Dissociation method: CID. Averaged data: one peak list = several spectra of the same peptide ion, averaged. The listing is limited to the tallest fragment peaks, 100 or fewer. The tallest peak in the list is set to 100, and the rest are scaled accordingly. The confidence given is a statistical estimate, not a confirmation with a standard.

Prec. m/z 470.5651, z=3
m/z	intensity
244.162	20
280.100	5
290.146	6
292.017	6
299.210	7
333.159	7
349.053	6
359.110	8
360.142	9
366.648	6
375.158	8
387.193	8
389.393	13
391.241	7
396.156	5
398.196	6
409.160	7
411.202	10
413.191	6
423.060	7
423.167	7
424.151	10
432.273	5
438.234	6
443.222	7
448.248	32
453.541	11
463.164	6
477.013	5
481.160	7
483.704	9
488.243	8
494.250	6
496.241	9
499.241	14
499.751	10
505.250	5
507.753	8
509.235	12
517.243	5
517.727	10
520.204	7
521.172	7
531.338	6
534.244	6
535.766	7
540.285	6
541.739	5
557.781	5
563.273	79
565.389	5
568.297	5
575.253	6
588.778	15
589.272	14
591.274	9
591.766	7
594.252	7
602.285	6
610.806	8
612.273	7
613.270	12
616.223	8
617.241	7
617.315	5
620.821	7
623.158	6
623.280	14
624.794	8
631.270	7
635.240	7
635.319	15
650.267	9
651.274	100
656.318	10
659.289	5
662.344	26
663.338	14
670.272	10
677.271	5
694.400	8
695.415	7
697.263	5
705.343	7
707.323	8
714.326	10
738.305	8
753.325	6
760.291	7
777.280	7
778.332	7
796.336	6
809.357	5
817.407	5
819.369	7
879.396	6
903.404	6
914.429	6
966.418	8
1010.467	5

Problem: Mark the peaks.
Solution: 244.162 [y2], 396.156 [a4], 424.151 [b4], 448.248 [y4], 520.204 [b5-17], 563.273 [y5], 594.252 [b6], 623.280 [b13-18^2], 651.274 [b7], 662.344 [y6], 663.338 [y6+i]

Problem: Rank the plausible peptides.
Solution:
  GDNHIGGPVDGFPK (high, 99%)

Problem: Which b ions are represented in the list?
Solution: b4, b6 and b7.

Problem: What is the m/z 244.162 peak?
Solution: m/z 244.162 is identified as y2, representing the last 2 residues (PK), charge 1+.